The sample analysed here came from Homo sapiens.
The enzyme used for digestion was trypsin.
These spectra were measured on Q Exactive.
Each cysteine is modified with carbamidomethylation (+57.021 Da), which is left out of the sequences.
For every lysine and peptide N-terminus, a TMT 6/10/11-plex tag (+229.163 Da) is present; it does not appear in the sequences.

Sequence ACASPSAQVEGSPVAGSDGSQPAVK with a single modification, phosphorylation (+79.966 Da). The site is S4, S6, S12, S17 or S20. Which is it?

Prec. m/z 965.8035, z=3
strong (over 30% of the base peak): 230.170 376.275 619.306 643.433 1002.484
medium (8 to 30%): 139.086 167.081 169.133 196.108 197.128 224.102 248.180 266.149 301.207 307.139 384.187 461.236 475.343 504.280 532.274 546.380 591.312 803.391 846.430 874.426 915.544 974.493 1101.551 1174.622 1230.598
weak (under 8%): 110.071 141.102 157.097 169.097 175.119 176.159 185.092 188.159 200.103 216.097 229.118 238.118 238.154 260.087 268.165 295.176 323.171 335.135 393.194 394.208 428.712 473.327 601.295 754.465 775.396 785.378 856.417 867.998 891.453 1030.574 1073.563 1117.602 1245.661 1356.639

On the basis of y_9 at 1117.602, y_10 at 1174.622 and y_11 at 1245.661, the site that fits is S12, not S17. When tested against b_6 at 803.391, b_7 at 874.426 and b_8 at 1002.484, the placement at S12 holds and the placement at S6 does not. Supporting ion data: b_4 at 619.306, b_7 at 874.426 and b_8 at 1002.484. Fit: S12, not S4. S12 bears the modification, and the peptide is ACASPSAQVEGS[+79.9663]PVAGSDGSQPAVK.

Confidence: 0.99
Peaks accounted for: 376.275 -> y_1, 475.343 -> y_2, 546.380 -> y_3, 643.433 -> y_4, 915.544 -> y_7, 1030.574 -> y_8, 1117.602 -> y_9, 1174.622 -> y_10, 1245.661 -> y_11, 301.207 -> b_1, 461.236 -> b_2, 532.274 -> b_3, 619.306 -> b_4, 803.391 -> b_6, 874.426 -> b_7, 1002.484 -> b_8, 1101.551 -> b_9, 1230.598 -> b_10, 754.465 -> y_5-NH3, 601.295 -> b_4-H2O, 785.378 -> b_6-H2O, 856.417 -> b_7-H2O, 1356.639 -> b_12-H3PO4, 504.280 -> a_3, 591.312 -> a_4, 775.396 -> a_6, 846.430 -> a_7, 974.493 -> a_8, 1073.563 -> a_9, 141.102 -> internal PA-CO, 157.097 -> internal SP-CO, 167.081 -> internal SP-H2O, 169.097 -> internal PA, 169.133 -> internal PV-CO, 185.092 -> internal SP, 197.128 -> internal PV, 200.103 -> internal AQ, 216.097 -> internal SQ, 229.118 -> internal VE, 260.087 -> internal GSD, 268.165 -> internal PVA, 384.187 -> internal PSAQ, 230.170 -> intact tag